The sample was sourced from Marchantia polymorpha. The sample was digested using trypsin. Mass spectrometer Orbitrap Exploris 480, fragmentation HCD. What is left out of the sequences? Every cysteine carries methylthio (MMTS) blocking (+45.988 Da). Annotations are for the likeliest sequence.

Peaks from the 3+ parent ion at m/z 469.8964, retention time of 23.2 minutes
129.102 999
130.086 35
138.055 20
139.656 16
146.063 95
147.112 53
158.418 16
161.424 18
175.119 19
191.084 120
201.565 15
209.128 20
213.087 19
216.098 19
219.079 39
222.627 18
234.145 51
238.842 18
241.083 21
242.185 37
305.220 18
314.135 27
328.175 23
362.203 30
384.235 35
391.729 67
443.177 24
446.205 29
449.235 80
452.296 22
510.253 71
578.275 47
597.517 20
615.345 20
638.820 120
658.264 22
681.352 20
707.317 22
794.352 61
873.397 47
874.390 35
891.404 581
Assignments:
y1 +K 147.112
y2 +S 234.145
y3 +Q 362.203
y4 +S 449.235
y5 +E 578.275
y6 +E 707.317
y7 +S 794.352
y8 +P 891.404
y8²⁺ 446.205
y9²⁺ +K 510.253
y12²⁺ +SGL 638.820
b2 +MS 219.079
y1-H2O 129.102
y1-NH3 130.086
y8-H2O 873.397
a2 191.084
internal SQ 216.098
internal LK 242.185
internal PSE 314.135
internal PSEE 443.177
internal PSEESQ 658.264
Shortlist:
* MSGLKPSEESQSK [almost certain, 99%]
Mods: none
Chemical formula: C57H98N16O23S
Monoisotopic mass: 1406.6711 Da
Share of listed intensity explained: 82%
Bonds covered: 11 of 12
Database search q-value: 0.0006
Species: Marchantia polymorpha
Order not fixed by the main ion series: G3-L4